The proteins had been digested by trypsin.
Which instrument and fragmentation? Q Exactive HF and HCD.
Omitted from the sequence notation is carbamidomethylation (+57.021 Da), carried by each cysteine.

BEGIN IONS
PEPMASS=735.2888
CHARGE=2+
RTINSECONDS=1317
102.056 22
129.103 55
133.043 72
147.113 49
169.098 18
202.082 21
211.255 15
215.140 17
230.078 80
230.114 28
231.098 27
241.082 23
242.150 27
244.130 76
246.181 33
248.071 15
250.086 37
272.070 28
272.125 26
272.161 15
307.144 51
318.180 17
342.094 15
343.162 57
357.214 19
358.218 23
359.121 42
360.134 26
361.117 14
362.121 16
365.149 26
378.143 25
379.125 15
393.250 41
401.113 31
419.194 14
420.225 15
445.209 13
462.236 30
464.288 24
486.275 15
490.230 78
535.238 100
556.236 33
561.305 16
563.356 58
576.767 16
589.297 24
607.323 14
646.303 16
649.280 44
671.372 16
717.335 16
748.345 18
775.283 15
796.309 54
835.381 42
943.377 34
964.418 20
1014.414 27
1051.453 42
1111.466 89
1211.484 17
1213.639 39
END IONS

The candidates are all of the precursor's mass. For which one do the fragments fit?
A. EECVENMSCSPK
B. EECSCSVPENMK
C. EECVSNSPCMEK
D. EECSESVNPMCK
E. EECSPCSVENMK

(D)
Per candidate, the matched b and y ions number 3 for A, 4 for B, 3 for C, 9 for D and 4 for E.

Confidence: confident, 99%
Peaks accounted for: 535.238 y4, 133.043 C(cam) immonium, 129.103 y1-H2O, 307.144 y2, 147.113 y1, 649.280 y5, 835.381 y7, 1051.453 y9, 401.113 b3-H2O, 231.098 a2, 241.082 b2-H2O, 102.056 a1, 964.418 y8, 748.345 y6, 1211.484 y10